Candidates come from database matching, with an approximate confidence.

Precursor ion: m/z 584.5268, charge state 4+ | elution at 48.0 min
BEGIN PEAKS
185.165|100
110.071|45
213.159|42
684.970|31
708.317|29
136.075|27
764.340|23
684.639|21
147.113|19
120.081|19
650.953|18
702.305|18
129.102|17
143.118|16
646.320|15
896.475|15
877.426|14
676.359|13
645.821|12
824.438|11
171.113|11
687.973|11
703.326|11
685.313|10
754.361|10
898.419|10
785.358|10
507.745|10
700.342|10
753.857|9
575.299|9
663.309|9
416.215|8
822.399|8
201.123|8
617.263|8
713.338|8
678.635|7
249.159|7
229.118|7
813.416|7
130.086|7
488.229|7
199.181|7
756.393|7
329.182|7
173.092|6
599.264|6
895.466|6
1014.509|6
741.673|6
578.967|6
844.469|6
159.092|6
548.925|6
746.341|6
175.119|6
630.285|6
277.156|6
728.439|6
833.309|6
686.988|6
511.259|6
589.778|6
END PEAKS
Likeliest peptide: IVATGVC[Trioxidation]HTDLYHLFEGM[Oxidation]HK (80%)
Neutral mass: 2334.078 Da
Assignments: 110.071 [imm H], 120.081 [imm F], 129.102 [y1-H2O], 130.086 [y1-NH3], 136.075 [imm Y], 143.118 [int VA-CO], 147.113 [y1], 171.113 [int VA], 173.092 [int AT], 185.165 [a2], 201.123 [int DL-CO], 213.159 [b2], 229.118 [int DL], 249.159 [int LY-CO], 277.156 [int LY], 329.182 [int VATG], 488.229 [y4], 507.745 [y8^2], 599.264 [y5-H2O], 645.821 [y10^2], 646.320 [y10^2 M+1], 650.953 [y16^3], 684.639 [b18^3], 684.970 [b18^3 M+1], 700.342 [y6-CH4SO], 703.326 [y11^2], 708.317 [y18^3], 753.857 [y12^2], 754.361 [y12^2 M+1], 764.340 [y6], 877.426 [y7]

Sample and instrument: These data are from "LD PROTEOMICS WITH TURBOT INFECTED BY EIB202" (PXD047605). Species of origin: Scophthalmus maximus. The protease used was trypsin. The instrument was Q Exactive HF, and the fragmentation method was HCD.